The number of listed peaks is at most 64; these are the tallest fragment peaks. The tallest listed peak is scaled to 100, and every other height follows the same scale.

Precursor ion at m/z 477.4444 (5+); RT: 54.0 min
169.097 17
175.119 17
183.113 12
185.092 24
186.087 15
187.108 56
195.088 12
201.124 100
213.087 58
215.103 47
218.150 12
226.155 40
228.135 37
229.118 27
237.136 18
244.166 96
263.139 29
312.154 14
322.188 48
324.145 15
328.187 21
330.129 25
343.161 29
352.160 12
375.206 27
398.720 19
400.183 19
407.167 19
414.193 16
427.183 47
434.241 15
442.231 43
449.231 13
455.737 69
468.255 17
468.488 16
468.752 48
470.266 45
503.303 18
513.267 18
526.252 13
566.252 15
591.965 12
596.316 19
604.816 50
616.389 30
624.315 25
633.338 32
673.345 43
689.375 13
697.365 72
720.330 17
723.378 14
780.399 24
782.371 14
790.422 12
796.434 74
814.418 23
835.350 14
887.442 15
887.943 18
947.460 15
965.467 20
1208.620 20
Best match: VDINAPDVDVHGPDWHLKMPK - 99%
Monoisotopic mass: 2382.1791 Da
Intensity explained: 45%
Bonds covered: 13 of 20
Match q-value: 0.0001
Protein: Neuroblast differentiation-associated protein AHNAK (AHNAK, Q09666)
Position in protein: 3584-3604
Species: Homo sapiens
Measured neutral mass: 2382.186 Da
Stretches of unproven order: V1-D2, D7-V8, D9-V10, G12-D14, W15-H16, P20-K21
Identified fragments: 244.17 = y2, 375.21 = y3, 503.30 = y4, 616.39 = y5, 470.27 = y7^2, 1208.62 = y10, 604.82 = y10^2, 673.35 = y11^2, 449.23 = y11^3, 780.40 = y13^2, 887.44 = y15^2, 591.97 = y15^3, 624.32 = y16^3, 215.10 = b2, 328.19 = b3, 442.23 = b4, 513.27 = b5, 226.16 = y2-H2O, 187.11 = a2, 312.15 = internal PDV, 330.13 = internal DVD, 343.16 = internal DIN, 352.16 = internal DVH, 407.17 = internal HGPD, 427.18 = internal PDVD, 526.25 = internal PDVDV, 887.94 = y15^2+i

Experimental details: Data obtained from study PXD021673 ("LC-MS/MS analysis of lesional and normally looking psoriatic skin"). The sample originates from Homo sapiens. Sample details: material: healthy skin; clinical group: healthy volunteer. Proteins were cut into peptides with trypsin. For these measurements the instrument was Q Exactive and fragmentation was done by HCD.